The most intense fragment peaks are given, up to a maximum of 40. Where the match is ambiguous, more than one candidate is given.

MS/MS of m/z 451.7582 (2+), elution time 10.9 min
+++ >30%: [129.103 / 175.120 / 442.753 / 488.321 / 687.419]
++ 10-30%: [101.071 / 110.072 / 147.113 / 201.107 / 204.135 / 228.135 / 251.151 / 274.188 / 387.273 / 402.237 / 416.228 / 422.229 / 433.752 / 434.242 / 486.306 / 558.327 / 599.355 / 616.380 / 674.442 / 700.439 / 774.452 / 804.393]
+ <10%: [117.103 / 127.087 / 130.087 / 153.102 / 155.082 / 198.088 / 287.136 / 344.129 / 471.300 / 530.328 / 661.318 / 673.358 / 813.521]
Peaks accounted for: a1 (101.071), y1 (175.120), b2-H2O (198.088), y2 (274.188), b3 (287.136), y3 (387.273), prec-H2O²⁺ (442.753), y4-NH3 (471.300), y4 (488.321), y5-NH3 (599.355), y5 (616.380), y6 (687.419), y7 (774.452)
Candidate: QSAQTLVR, probability 0.99
Precursor error: +4.1 ppm | Intensity explained: 48% | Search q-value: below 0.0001 | Source protein: GAF domain-containing protein (DVU_2487, Q728W5) | Position in protein: 122-129 | Species: Nitratidesulfovibrio vulgaris | Observed mass: 901.502 Da | Stretches of unproven order: none

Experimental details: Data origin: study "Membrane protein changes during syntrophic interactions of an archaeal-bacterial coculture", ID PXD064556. Organisms in this study: Nitratidesulfovibrio vulgaris str. Hildenborough and Methanococcus maripaludis S2. Proteolysis: trypsin. The mass spectrometer used was Orbitrap Exploris 480, with HCD as the fragmentation method.